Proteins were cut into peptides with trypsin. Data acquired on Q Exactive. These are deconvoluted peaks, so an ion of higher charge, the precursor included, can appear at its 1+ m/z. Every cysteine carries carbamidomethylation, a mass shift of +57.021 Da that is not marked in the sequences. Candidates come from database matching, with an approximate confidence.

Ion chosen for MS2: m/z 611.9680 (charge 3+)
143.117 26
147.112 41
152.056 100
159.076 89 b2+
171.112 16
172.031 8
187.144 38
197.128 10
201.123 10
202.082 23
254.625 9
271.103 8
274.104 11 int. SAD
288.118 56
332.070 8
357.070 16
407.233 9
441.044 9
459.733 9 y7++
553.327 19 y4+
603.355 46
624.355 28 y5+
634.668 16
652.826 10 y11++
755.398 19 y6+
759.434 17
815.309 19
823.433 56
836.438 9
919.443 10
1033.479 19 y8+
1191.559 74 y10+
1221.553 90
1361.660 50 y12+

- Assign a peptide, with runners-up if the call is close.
  ASSNLGLSADYMAHLQR (confidence 0.99)

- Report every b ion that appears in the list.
  b2.

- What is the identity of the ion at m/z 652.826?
  The peak at m/z 652.826 comes from y11++, that is, the last 11 residues (LSADYMAHLQR), charge 2+.